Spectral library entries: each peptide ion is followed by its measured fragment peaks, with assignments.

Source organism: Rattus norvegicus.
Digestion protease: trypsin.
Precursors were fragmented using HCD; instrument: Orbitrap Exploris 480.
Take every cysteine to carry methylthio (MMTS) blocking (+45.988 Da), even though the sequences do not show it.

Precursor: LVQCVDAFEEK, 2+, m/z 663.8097
> 120.081  18 "imm(F)"
> 128.107  4
> 129.102  10 "y1-H2O+"
> 130.086  5 "y1-NH3+"
> 136.077  5
> 145.097  11
> 147.113  13 "y1+"
> 173.093  10
> 173.128  100
> 185.165  32 "a2+"
> 201.123  42
> 213.160  13 "b2+"
> 228.134  3
> 244.093  3
> 260.197  7
> 276.155  4 "y2+"
> 284.161  6
> 302.172  9
> 320.127  3
> 331.233  8
> 341.219  5 "b3+"
> 355.198  6
> 405.196  4 "y3+"
> 435.154  3
> 445.755  4
> 475.134  3
> 477.751  11
> 494.297  13
> 513.269  7
> 531.798  6
> 534.226  4
> 548.728  12 "y9-H2O++"
> 549.221  6 "y9-NH3++"
> 552.263  8 "y4+"
> 563.796  13
> 593.365  14
> 619.319  6
> 622.848  4
> 623.304  9 "y5+"
> 631.857  3
> 633.288  3
> 654.849  9
> 692.434  7
> 718.382  5
> 738.330  11 "y6+"
> 739.346  3
> 803.404  3
> 807.460  20
> 836.416  6
> 837.400  9 "y7+"
> 865.450  7
> 890.500  8
> 891.520  3
> 935.490  6
> 954.498  23
> 961.531  9
> 986.401  17 "y8+"
> 993.521  3
> 1025.534  21
> 1062.585  24
> 1097.426  10 "y9-NH3+"
> 1098.445  5
> 1114.454  16 "y9+"
> 1126.582  45
Certainty: 99%

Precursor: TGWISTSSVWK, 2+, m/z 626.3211
> 120.081  23
> 129.103  5 "y1-H2O+"
> 131.082  4 "a2+"
> 132.081  4
> 136.076  9
> 147.113  7 "y1+"
> 159.077  7 "b2+"
> 159.092  100 "imm(W)"
> 175.090  4
> 175.120  5
> 185.165  3
> 187.087  13
> 191.118  6
> 199.180  13
> 211.145  3
> 219.113  5
> 233.165  16
> 244.039  6
> 244.109  9 "internal GW"
> 249.159  19
> 255.150  4
> 261.160  10
> 272.176  15
> 277.155  19
> 333.193  20 "y2+"
> 343.108  5
> 345.155  48 "b3+"
> 438.729  12
> 442.175  6
> 444.212  5
> 458.240  6 "b4+"
> 487.745  4
> 488.256  4
> 519.289  6 "y4+"
> 539.284  4
> 596.352  7
> 606.327  6 "y5+"
> 635.286  5
> 686.418  15
> 707.372  14 "y6+"
> 710.434  5
> 734.352  12
> 735.419  5
> 776.401  4 "y7-H2O+"
> 794.403  81 "y7+"
> 808.503  4
> 812.453  8
> 817.462  7
> 834.496  4
> 876.449  18
> 907.488  52 "y8+"
> 910.464  5
> 918.515  4
> 921.527  9
> 934.465  7
> 960.454  5
> 975.508  5
> 992.561  20
> 1024.439  7
> 1025.471  5
> 1032.556  6
> 1051.567  5
> 1093.567  4 "y9+"
> 1122.581  4
Certainty: 99%

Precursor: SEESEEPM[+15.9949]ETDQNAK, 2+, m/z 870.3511
> 139.795  5
> 147.113  6 "y1+"
> 151.462  4
> 189.088  17 "a2+"
> 199.072  12 "b2-H2O+"
> 217.082  41 "b2+"
> 218.148  4 "y2+"
> 259.091  5 "internal EE"
> 310.101  4
> 328.114  16 "b3-H2O+"
> 346.124  30 "b3+"
> 359.607  5
> 415.149  12 "b4-H2O+"
> 415.328  4
> 439.144  5
> 457.161  5
> 475.174  7
> 525.231  29 "y9++"
> 526.185  5
> 544.190  15 "b5-H2O+"
> 551.906  5
> 562.206  7 "b5+"
> 575.286  9 "y5+"
> 673.227  8 "b6-H2O+"
> 676.322  7 "y6+"
> 691.244  8 "b6+"
> 805.373  8 "y7+"
> 832.314  5
> 985.455  36 "y9-CH4SO+"
> 1049.456  100 "y9+"
> 1160.518  6
> 1178.507  15 "y10+"
> 1179.493  5
> 1307.550  9 "y11+"
> 1394.575  10 "y12+"
Certainty: 99%

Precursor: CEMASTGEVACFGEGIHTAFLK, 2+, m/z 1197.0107
> 130.086  7 "y1-NH3+"
> 147.113  8 "y1+"
> 187.070  4 "internal GE"
> 251.053  9 "a2+"
> 260.197  11 "y2+"
> 279.046  44 "b2+"
> 290.118  6 "internal MAS"
> 407.265  12 "y3+"
> 410.088  41 "b3+"
> 449.117  5
> 478.306  10 "y4+"
> 481.124  28 "b4+"
> 550.145  5 "b5-H2O+"
> 568.158  7 "b5+"
> 579.351  16 "y5+"
> 651.197  12 "b6-H2O+"
> 690.214  5
> 708.215  7 "b7-H2O+"
> 716.407  32 "y6+"
> 726.229  7 "b7+"
> 819.253  7
> 837.262  8 "b8-H2O+"
> 840.392  5
> 855.266  15 "b8+"
> 862.915  7 "y16++"
> 886.512  24 "y8+"
> 913.443  10 "y17++"
> 918.320  5
> 936.328  8 "b9-H2O+"
> 954.343  11 "b9+"
> 956.955  7 "y18++"
> 957.453  8 "y18++ iso1"
> 962.405  6
> 992.468  10 "y19++"
> 1015.567  7 "y9+"
> 1025.385  5 "b10+"
> 1057.997  5 "y20++"
> 1061.458  4
> 1072.580  40 "y10+"
> 1179.009  6
> 1188.005  9 "parent-H2O++"
> 1201.575  4
> 1219.644  30 "y11+"
> 1293.602  5
> 1311.592  4
> 1368.650  58 "y12+"
> 1369.633  28
> 1392.653  4
> 1421.673  7 "y13-H2O+"
> 1439.682  100 "y13+"
> 1440.218  5
> 1538.744  43 "y14+"
> 1667.816  14 "y15+"
> 1668.783  8
> 1706.801  6 "y16-H2O+"
> 1724.819  45 "y16+"
> 1725.798  31
> 1814.658  4 "b17+"
> 1825.879  22 "y17+"
> 1826.853  16
> 1827.880  6
> 1912.884  22 "y18+"
> 1913.942  17
> 1983.920  9 "y19+"
Certainty: 99%

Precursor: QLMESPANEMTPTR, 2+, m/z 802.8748
> 129.066  2
> 141.066  1
> 169.096  2 "internal PA"
> 169.133  2
> 175.119  4 "y1+"
> 196.144  8
> 197.128  13
> 199.072  2 "internal ES-H2O"
> 214.155  43 "a2+"
> 217.082  2 "internal ES"
> 217.136  2 "internal LM-CO"
> 224.139  15 "b2-H2O+"
> 225.121  4 "b2-NH3+"
> 233.094  1 "internal MT"
> 242.150  31 "b2+"
> 245.131  2 "internal LM"
> 261.090  15 "internal ME"
> 280.165  2
> 283.139  2 "internal PAN"
> 330.112  4 "internal MES-H2O"
> 348.122  9 "internal MES"
> 355.179  5 "b3-H2O+"
> 356.162  17 "b3-NH3+"
> 373.217  19 "y3+"
> 374.178  2
> 412.181  2 "internal PANE"
> 456.225  1
> 458.230  1
> 474.267  11 "y4+"
> 484.223  8 "b4-H2O+"
> 485.208  5 "b4-NH3+"
> 500.233  2 "y9-NH3++"
> 502.233  4 "b4+"
> 508.745  17 "y9++"
> 543.249  2
> 544.245  2
> 552.261  7 "y10++"
> 553.245  3
> 554.231  3
> 571.255  6 "b5-H2O+"
> 572.242  6 "b5-NH3+"
> 589.264  4 "b5+"
> 605.307  10 "y5+"
> 644.273  2 "internal PANEMT"
> 734.351  8 "y6+"
> 739.343  1 "b7-H2O+"
> 784.863  5
> 785.358  6
> 793.868  61 "parent-H2O++"
> 848.393  12 "y7+"
> 919.429  8 "y8+"
> 983.415  3 "b9-NH3+"
> 998.463  1 "y9-H2O+"
> 999.458  4 "y9-NH3+"
> 1016.483  100 "y9+"
> 1085.505  2 "y10-H2O+"
> 1086.488  3 "y10-NH3+"
> 1103.516  55 "y10+"
> 1214.542  6 "y11-H2O+"
> 1232.559  42 "y11+"
> 1345.587  1 "y12-H2O+"
> 1346.579  2 "y12-NH3+"
> 1363.599  58 "y12+"
> 1476.680  3 "y13+"
Certainty: 99%